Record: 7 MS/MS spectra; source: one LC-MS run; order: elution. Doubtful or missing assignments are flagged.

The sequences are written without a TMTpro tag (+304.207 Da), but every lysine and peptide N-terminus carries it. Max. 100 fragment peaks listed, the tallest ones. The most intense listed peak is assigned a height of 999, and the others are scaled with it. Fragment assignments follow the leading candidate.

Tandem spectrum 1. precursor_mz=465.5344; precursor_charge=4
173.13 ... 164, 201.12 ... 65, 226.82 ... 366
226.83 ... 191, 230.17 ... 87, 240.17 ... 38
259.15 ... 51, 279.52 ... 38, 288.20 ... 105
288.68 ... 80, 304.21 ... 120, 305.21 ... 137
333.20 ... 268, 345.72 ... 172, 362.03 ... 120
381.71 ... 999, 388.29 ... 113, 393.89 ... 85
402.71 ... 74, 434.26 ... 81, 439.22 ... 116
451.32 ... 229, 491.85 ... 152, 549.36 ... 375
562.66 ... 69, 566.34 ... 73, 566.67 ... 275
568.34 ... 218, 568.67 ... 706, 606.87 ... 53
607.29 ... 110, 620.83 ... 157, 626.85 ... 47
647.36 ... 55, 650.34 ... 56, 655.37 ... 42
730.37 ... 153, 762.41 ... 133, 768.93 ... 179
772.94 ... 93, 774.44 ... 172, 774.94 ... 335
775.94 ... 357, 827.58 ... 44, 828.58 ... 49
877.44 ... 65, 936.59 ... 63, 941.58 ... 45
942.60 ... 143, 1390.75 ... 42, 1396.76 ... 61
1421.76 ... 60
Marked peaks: b2++ = 288.68 | intact tag = 305.21 | b4++ = 381.71 | b5++ = 439.22 | y1 = 451.32 | y3++ = 491.85 | y4++ = 549.36 | y5++ = 606.87 | b6++ = 655.37 | b4 = 762.41 | b5 = 877.44
Potential peptides:
1) RDAN(+0.98)DKVK | high
Precursor neutral mass: 1858.108 Da | Residues whose order the peaks leave open: R1-D2

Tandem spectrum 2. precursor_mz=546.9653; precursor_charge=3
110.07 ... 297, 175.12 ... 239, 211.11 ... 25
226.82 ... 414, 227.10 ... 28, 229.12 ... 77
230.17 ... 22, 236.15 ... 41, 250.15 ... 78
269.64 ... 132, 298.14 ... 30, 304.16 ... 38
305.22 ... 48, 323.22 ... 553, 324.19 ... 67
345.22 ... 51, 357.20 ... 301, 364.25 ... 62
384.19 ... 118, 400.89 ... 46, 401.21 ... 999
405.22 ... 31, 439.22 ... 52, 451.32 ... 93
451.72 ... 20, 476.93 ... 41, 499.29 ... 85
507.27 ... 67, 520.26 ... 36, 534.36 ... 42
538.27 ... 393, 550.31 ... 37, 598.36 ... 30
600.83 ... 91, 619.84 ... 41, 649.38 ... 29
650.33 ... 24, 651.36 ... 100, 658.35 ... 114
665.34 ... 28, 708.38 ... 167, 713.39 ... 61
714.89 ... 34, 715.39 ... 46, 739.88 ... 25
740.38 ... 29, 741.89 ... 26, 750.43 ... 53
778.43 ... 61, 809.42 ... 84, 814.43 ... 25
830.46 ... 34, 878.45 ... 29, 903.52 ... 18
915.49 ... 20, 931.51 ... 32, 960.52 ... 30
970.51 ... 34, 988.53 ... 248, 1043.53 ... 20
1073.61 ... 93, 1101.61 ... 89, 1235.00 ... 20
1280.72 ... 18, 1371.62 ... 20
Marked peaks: imm. H = 110.07 | y1 = 175.12 | int. PE = 227.10 | int. LD = 229.12 | y4++ = 269.64 | y2 = 304.16 | intact tag = 305.22 | y3-NH3 = 384.19 | y3 = 401.21 | y7++ = 405.22 | y4-H2O = 520.26 | y4 = 538.27 | b9++ = 619.84 | y5 = 651.36 | y6 = 708.38 | y7 = 809.42 | b5 = 830.46 | y8-H2O = 878.45 | b6 = 931.51 | a7 = 960.52 | b7-H2O = 970.51 | b7 = 988.53 | a8 = 1073.61 | b8 = 1101.61
Potential peptides:
1) Q(-17.03)VLDSTGIHPER | medium
Precursor neutral mass: 1637.874 Da

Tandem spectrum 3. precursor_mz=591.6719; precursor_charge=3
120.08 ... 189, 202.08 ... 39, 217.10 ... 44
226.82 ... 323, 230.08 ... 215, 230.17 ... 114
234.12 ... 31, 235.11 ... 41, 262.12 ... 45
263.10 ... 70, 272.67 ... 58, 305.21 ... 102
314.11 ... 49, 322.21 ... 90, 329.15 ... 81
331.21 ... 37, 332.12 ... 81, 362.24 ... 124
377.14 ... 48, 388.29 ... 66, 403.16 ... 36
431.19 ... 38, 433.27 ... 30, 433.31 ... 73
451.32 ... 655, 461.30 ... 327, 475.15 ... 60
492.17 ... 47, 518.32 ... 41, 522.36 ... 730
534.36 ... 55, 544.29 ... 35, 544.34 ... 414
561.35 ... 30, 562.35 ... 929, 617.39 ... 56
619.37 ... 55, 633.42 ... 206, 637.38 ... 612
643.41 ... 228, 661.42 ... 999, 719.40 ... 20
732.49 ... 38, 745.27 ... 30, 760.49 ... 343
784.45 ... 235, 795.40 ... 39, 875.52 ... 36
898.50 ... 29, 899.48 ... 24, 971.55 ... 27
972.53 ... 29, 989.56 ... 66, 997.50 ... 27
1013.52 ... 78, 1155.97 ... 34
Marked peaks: imm. F = 120.08 | int. N(+0.98)N-CO = 202.08 | int. N(+0.98)N = 230.08 | int. NF-CO = 234.12 | int. FD-CO = 235.11 | int. NF = 262.12 | int. FD = 263.10 | intact tag = 305.21 | int. VN(+0.98)N = 329.15 | b1 = 362.24 | int. N(+0.98)NF = 377.14 | a2 = 433.31 | y1 = 451.32 | b2 = 461.30 | int. N(+0.98)NFD = 492.17 | y2 = 522.36 | a3 = 534.36 | b3-H2O = 544.34 | b3 = 562.35 | y3-H2O = 619.37 | a4 = 633.42 | y3 = 637.38 | b4-H2O = 643.41 | b4 = 661.42 | a5 = 732.49 | b5 = 760.49 | y4 = 784.45 | b6 = 875.52 | y5 = 898.50 | b7-H2O = 971.55 | b7-NH3 = 972.53 | b7 = 989.56 | y6 = 1013.52
Potential peptides:
1) GVTVVN(+0.98)NFDAK | fairly high
2) GVTVVNN(+0.98)FDAK | very low
Precursor neutral mass: 1771.994 Da | Residues whose order the peaks leave open: none

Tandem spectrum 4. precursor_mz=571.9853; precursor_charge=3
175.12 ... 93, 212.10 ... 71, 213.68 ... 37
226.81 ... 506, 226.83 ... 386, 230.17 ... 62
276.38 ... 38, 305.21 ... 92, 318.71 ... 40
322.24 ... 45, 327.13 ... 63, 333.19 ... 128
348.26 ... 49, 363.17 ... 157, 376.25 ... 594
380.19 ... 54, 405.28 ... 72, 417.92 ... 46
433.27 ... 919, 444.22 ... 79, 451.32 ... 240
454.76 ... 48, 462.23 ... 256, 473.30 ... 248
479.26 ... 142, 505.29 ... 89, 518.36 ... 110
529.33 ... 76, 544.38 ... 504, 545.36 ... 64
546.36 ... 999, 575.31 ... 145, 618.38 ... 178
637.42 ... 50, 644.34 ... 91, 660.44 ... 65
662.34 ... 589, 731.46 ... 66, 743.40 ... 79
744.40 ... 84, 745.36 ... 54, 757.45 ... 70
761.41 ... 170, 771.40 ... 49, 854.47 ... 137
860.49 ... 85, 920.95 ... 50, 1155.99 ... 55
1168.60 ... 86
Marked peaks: y1 = 175.12 | int. PN = 212.10 | intact tag = 305.21 | y3 = 333.19 | a1 = 405.28 | b1 = 433.27 | y4-H2O = 444.22 | y4 = 462.23 | a2 = 518.36 | b2-NH3 = 529.33 | b2 = 546.36 | y5 = 575.31 | y6-H2O = 644.34 | y6 = 662.34 | y7-H2O = 743.40 | b4 = 757.45 | y7 = 761.41 | b5 = 854.47 | y11 = 1168.60
Potential peptides:
1) QIPNN(-17.03)VVSLESAR | medium
2) QIPN(-17.03)NVVSLESAR | very low
Precursor neutral mass: 1712.934 Da

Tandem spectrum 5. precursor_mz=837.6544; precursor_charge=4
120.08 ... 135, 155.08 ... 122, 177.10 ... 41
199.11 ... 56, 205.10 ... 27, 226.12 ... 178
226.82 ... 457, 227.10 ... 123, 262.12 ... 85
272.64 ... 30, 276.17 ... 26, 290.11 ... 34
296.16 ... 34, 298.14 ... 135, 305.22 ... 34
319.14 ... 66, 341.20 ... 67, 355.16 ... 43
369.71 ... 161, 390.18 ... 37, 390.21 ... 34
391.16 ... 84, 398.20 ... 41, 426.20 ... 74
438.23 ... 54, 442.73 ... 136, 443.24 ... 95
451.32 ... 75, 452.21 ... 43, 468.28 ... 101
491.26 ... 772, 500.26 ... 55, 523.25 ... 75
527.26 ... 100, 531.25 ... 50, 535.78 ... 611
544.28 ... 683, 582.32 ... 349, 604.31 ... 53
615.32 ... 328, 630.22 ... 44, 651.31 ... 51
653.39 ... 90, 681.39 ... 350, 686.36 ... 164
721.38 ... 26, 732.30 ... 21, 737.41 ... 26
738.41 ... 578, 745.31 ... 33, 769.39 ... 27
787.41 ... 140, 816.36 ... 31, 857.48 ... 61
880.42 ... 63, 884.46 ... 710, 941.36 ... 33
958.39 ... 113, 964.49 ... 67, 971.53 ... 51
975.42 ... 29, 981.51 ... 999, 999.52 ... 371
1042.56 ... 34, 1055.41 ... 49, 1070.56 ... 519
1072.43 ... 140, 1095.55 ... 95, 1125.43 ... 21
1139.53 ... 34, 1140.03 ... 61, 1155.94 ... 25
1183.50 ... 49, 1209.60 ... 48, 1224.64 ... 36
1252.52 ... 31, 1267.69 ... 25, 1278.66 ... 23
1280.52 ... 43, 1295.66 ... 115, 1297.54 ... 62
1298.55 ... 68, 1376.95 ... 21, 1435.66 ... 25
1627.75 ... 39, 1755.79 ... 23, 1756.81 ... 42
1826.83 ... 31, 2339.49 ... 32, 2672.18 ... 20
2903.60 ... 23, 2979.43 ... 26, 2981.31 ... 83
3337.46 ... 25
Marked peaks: imm. F = 120.08 | int. PG = 155.08 | int. GF-CO = 177.10 | int. PT = 199.11 | int. GF = 205.10 | int. APG = 226.12 | int. PE = 227.10 | int. FN = 262.12 | y5++ = 272.64 | y2 = 276.17 | int. PPT = 296.16 | int. APE = 298.14 | intact tag = 305.22 | int. GFN = 319.14 | int. GAPE = 355.16 | int. GFNA = 390.18 | y3 = 390.21 | int. PEAGA = 426.20 | int. PPTAA = 438.23 | y9++ = 442.73 | int. PGAPE = 452.21 | b1 = 468.28 | y10++ = 491.26 | int. PGAPEA = 523.25 | y5 = 544.28 | b2 = 582.32 | y6 = 615.32 | a3 = 653.39 | b3 = 681.39 | y7 = 686.36 | b4-NH3 = 721.38 | b4 = 738.41 | y8-H2O = 769.39 | y8 = 787.41 | y9 = 884.46 | y10-NH3 = 964.49 | a6 = 971.53 | y10 = 981.51 | b6 = 999.52 | a7 = 1042.56 | b7 = 1070.56 | y11 = 1095.55 | y24++ = 1139.53 | y24++ iso1 = 1140.03 | y12 = 1209.60 | b10 = 1295.66 | y16 = 1627.75 | y18 = 1755.79 | y19 = 1826.83
Potential peptides:
1) YNVGFNAPGAPEAGATN(-17.03)GYNNPPTAAPGNTR | medium
Precursor neutral mass: 3346.588 Da

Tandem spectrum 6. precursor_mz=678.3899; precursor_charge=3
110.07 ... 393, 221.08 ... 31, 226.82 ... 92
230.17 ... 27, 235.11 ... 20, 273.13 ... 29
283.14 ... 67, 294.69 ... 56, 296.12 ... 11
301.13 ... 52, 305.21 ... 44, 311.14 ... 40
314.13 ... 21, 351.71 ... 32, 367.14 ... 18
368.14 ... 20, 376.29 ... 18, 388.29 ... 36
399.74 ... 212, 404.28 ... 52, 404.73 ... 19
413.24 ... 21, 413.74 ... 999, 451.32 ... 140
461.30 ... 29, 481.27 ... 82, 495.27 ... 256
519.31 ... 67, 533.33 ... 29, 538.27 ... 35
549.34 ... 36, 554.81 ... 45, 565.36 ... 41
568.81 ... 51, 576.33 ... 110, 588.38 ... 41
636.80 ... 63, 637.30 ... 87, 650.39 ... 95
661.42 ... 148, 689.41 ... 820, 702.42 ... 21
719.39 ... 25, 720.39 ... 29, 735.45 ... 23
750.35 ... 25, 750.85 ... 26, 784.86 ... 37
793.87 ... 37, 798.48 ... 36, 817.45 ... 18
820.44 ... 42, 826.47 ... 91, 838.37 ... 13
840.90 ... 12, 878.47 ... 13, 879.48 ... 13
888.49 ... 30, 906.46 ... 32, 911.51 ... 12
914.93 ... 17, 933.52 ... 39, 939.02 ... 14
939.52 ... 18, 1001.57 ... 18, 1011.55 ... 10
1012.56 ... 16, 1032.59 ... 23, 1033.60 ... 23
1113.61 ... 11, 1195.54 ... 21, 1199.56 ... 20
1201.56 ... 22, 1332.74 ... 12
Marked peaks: imm. H = 110.07 | intact tag = 305.21 | y3++ = 351.71 | y1 = 451.32 | b2 = 533.33 | y2 = 565.36 | y3 = 702.42 | b4 = 719.39 | y4 = 817.45 | b5 = 820.44 | y5 = 888.49 | b6 = 933.52 | y6 = 1001.57 | b7 = 1032.59 | b7 iso1 = 1033.60
Potential peptides:
1) LN(+0.98)ADTLVIADHNK | fairly high
Precursor neutral mass: 2032.148 Da | Residues whose order the peaks leave open: L1-N2, A3-D4

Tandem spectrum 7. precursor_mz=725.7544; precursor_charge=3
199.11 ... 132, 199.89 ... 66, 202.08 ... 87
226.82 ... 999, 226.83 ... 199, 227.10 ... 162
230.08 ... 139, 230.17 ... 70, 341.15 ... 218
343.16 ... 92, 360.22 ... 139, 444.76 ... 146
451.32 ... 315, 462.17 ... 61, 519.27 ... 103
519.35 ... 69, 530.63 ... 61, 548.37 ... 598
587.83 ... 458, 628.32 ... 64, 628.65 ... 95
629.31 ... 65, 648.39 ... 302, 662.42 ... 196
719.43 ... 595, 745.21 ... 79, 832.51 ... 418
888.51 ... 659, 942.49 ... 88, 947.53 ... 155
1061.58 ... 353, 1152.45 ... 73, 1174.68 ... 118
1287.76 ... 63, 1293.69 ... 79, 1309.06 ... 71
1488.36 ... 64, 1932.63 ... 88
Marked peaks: int. PE-CO = 199.11 | int. N(+0.98)N-CO = 202.08 | int. PE = 227.10 | int. N(+0.98)N = 230.08 | int. PEN = 341.15 | int. LN(+0.98)N = 343.16 | y5++ = 444.76 | y1 = 451.32 | b2 = 519.35 | y2 = 548.37 | b3 = 648.39 | y3 = 662.42 | b4 = 719.43 | b5 = 832.51 | y5 = 888.51 | b6 = 947.53 | b7 = 1061.58 | b8 = 1174.68 | b9 = 1287.76
Potential peptides:
1) LTEALN(+0.98)NLIPENPK | fairly high
Precursor neutral mass: 2174.241 Da | Residues whose order the peaks leave open: L1-T2, P10-E11

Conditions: Digestion enzyme: trypsin. MS/MS acquired on Orbitrap Fusion Lumos.